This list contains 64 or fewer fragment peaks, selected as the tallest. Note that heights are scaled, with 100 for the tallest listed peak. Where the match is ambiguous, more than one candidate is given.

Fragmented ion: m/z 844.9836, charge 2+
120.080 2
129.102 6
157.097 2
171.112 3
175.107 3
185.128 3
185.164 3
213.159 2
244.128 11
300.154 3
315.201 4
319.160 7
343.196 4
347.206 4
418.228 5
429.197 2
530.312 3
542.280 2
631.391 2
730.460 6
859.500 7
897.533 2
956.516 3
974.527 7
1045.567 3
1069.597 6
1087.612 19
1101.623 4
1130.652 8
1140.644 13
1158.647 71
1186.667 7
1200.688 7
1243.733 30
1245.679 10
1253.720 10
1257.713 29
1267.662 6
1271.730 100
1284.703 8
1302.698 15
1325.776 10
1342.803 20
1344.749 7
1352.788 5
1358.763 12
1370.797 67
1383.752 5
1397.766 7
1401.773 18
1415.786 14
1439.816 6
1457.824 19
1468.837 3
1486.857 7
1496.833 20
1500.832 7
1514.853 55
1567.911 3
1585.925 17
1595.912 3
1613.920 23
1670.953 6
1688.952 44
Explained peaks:
m/z 175.107: y2+
m/z 319.160: y4+
m/z 418.228: y5+
m/z 1186.667: y12+
m/z 171.112: b2+
m/z 631.391: b6+
m/z 730.460: b7+
m/z 859.500: b8+
m/z 974.527: b9+
m/z 1087.612: b10+
m/z 1158.647: b11+
m/z 1271.730: b12+
m/z 1370.797: b13+
m/z 1457.824: b14+
m/z 1514.853: b15+
m/z 1613.920: b16+
m/z 157.097: y2-H2O+
m/z 1500.832: y15-H2O+
m/z 956.516: b9-H2O+
m/z 1069.597: b10-H2O+
m/z 1140.644: b11-H2O+
m/z 1253.720: b12-H2O+
m/z 1352.788: b13-H2O+
m/z 1439.816: b14-H2O+
m/z 1496.833: b15-H2O+
m/z 1595.912: b16-H2O+
m/z 1130.652: a11+
m/z 1243.733: a12+
m/z 1342.803: a13+
m/z 1486.857: a15+
m/z 1585.925: a16+
m/z 1688.952: parent+
m/z 185.128: internal-LA
m/z 185.164: internal-LV-CO
m/z 213.159: internal-LV
m/z 244.128: internal-VSG
m/z 300.154: internal-DLA
m/z 343.196: internal-VSGV
m/z 429.197: internal-EDLA
m/z 120.080: imm(F)
Candidates, best first:
- IGGFKKVEDLALVSGVG - 0.99
PTMs: none | Theoretical neutral mass: 1687.9509 Da | Mass error: +1.1 ppm | Share of listed intensity explained: 77% | From protein: Endonuclease/exonuclease/phosphatase family domain-containing protein 1 (EEPD1, Q3MHJ7) | Location: 71-87 | Species: Bos taurus | Precursor neutral mass: 1687.953 Da

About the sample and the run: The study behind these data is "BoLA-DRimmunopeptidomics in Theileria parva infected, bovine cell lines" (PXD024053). Origin (species): Bos taurus. No protease was used to prepare these peptides.